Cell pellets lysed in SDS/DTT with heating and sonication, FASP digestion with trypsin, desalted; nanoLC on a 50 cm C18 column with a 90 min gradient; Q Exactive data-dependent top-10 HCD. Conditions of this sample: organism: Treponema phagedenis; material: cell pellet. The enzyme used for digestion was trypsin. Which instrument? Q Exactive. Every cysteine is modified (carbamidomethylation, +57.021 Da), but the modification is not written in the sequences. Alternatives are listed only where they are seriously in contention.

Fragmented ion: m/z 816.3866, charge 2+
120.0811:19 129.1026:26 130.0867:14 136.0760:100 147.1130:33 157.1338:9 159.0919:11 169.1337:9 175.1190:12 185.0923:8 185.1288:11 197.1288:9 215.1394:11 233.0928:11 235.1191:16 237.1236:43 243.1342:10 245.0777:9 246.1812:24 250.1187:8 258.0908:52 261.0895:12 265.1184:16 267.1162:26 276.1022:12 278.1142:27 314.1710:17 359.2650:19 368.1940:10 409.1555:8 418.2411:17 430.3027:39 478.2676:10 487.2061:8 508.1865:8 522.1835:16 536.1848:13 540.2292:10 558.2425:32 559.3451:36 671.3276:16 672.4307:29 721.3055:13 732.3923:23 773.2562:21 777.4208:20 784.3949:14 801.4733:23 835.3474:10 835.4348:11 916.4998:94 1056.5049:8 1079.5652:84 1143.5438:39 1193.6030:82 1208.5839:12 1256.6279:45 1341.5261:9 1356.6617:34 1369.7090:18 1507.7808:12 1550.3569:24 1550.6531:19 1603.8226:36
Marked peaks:
136.0760 → Imm-Y
916.4998 → y8
1079.5652 → y9
1193.6030 → y10
258.0908 → b3-H2O
430.3027 → y4
559.3451 → y5
1356.6617 → y11
147.1130 → y1
672.4307 → y6
278.1142 → int(YN)
129.1026 → y1-H2O
246.1812 → y2
801.4733 → y7
359.2650 → y3
314.1710 → int(IEA)
522.1835 → int(NYDE)
130.0867 → y1-NH3
536.1848 → b5-NH3
276.1022 → b3
215.1394 → int(EI-CO)
185.1288 → int(AL)
243.1342 → int(EI)
157.1338 → int(AL-CO)
245.0777 → int(DE)
409.1555 → int(MYN)
487.2061 → int(DEIE)
250.1187 → int(YN-CO)
Top candidate: GSMYNYDEIEALVK (0.99)
Calculated monoisotopic mass: 1630.7549 Da
Precursor mass error: +2.3 ppm
Matched intensity: 57%
Cleavages seen: 11 of 13
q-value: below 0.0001
Order taken from the database: G1-M3